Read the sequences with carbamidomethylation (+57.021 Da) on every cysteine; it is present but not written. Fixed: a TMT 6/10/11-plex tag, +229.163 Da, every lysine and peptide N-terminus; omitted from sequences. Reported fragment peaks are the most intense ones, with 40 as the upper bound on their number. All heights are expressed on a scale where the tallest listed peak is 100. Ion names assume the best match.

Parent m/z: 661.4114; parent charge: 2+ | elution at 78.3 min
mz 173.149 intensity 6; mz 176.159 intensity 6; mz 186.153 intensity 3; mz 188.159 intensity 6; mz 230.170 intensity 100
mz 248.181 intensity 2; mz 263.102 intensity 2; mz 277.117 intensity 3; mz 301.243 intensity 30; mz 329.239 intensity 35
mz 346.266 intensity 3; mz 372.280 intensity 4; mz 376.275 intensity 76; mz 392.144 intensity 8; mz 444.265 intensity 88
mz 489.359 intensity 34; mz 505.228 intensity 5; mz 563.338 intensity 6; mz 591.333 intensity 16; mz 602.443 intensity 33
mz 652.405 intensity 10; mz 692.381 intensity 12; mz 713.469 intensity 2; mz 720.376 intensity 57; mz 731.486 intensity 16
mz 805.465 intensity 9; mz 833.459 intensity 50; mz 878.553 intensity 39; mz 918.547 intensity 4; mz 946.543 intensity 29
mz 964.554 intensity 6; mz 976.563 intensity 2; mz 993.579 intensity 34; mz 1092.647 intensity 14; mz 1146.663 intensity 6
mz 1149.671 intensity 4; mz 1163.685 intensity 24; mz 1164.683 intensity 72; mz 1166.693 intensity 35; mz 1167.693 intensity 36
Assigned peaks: {"y1+ +K": 376.275, "y2+ +I": 489.359, "y3+ +L": 602.443, "y4+ +E": 731.486, "y5+ +F": 878.553, "y6+ +D": 993.579, "b1+ +V": 329.239, "b2+ +D": 444.265, "b3+ +F": 591.333, "b4+ +E": 720.376, "b5+ +L": 833.459, "b6+ +I": 946.543, "y4-H2O+": 713.469, "y6-NH3+": 976.563, "a1+": 301.243, "a3+": 563.338, "a4+": 692.381, "a5+": 805.465, "a6+": 918.547, "prec-H2O++": 652.405, "internal-DF": 263.102, "internal-FE": 277.117, "internal-DFE": 392.144, "internal-DFEL": 505.228, "cleaved tag": 230.170}
Sequence: VDFELIK, probability 0.99
PTMs: only the fixed ones | Formula: C57[13C]8H106N10[15N]2O16 | Calculated monoisotopic mass: 1320.8059 Da | Error: +1.8 ppm | Matched intensity: 75% | Backbone bonds with an ion: 6 of 6 | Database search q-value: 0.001 | Peptide ends: one end was not made by the enzyme | Order taken from the database: none

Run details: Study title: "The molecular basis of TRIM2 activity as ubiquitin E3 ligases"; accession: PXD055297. Organisms in this study: Homo sapiens and Mus musculus. Recorded for this sample: method: TMT isobaric labelling, high pH reversed-phase fractionation, nanoLC-MS/MS DDA; fraction: fraction 3. The protease used was trypsin. Fragmentation by HCD.